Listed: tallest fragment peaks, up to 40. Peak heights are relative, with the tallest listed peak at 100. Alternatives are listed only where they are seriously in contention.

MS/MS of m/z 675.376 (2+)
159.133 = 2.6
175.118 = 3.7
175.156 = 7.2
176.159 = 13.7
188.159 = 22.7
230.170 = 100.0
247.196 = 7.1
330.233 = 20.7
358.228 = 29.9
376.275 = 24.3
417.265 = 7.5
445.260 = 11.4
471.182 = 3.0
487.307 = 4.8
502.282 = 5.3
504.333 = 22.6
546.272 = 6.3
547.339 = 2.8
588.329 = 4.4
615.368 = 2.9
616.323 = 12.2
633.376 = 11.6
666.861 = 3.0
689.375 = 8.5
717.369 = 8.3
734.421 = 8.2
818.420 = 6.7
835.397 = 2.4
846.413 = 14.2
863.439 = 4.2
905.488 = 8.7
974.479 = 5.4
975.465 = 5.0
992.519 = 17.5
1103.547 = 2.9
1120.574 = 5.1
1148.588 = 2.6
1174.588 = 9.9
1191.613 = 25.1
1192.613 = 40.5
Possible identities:
1. [+229.1629]-QSGNTEQK[+229.1629] | 99%
Modifications: a TMT 6/10/11-plex tag on the N-terminus and a TMT 6/10/11-plex tag on K8
Formula: C50[13C]8H98N14[15N]2O20
Calculated mass: 1348.7352 Da
Backbone bonds with an ion: 7 of 7
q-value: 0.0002
Source protein: Sister chromatid cohesion protein PDS5 homolog B (PDS5B, Q9NTI5)
Taxon: Homo sapiens
Fragment matches: 376.275 [y1]; 504.333 [y2]; 633.376 [y3]; 734.421 [y4]; 905.488 [y6]; 992.519 [y7]; 358.228 [b1]; 445.260 [b2]; 502.282 [b3]; 616.323 [b4]; 717.369 [b5]; 846.413 [b6]; 974.479 [b7]; 487.307 [y2-NH3]; 615.368 [y3-H2O]; 330.233 [a1]; 417.265 [a2]; 588.329 [a4]; 689.375 [a5]; 818.420 [a6]; 666.861 [p-NH3(2+)]; 230.170 [intact tag]

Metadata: The sample originates from Homo sapiens. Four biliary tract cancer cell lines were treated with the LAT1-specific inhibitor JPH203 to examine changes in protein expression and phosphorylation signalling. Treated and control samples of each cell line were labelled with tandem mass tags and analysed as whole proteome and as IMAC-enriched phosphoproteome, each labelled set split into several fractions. Sample details: strain: KKU-213; material: biliary tract cancer cells; extract: whole proteome. Digest: trypsin. The peptides were measured on Q Exactive.